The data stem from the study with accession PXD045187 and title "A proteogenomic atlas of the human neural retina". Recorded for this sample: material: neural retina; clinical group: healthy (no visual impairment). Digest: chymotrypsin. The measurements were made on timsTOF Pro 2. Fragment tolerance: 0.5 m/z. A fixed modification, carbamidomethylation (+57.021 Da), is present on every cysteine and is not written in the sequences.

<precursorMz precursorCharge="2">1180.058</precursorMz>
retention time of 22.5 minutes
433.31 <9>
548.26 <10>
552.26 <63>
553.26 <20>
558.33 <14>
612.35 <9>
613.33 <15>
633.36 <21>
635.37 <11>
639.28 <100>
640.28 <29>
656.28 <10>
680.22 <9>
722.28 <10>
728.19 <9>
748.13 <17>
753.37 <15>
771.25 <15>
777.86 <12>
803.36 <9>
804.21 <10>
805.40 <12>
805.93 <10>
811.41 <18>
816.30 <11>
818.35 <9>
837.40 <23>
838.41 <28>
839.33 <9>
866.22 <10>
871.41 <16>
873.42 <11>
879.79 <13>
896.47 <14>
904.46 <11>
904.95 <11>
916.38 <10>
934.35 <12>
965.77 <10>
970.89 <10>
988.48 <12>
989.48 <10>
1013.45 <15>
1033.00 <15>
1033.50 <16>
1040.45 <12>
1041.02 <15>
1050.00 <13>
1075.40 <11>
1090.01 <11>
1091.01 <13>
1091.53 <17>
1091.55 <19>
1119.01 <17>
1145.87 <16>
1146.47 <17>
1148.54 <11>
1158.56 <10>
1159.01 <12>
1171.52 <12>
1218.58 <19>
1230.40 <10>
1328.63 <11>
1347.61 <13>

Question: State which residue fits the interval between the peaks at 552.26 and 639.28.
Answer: That is a gap of 87.02, so it matches serine (S) (residue mass 87.03).

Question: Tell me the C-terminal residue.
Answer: The residue is tyrosine (Y).

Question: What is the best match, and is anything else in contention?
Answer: AQRQEEEAAQQGPVVVSPASDY
Confidence: 99%
Alternative assignments: none in contention

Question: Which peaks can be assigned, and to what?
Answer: 639.28 = y6 | 552.26 = y5 | 640.28 = y6 iso1 | 837.40 = y8 | 553.26 = y5 iso1 | 1218.58 = y12 | 871.41 = b7 | 1033.50 = y10 | 1013.45 = b9 | 613.33 = b5 | 1328.63 = y13-18

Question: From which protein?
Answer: Sperm-associated antigen 7 (SPAG7, O75391), residues 142 to 163.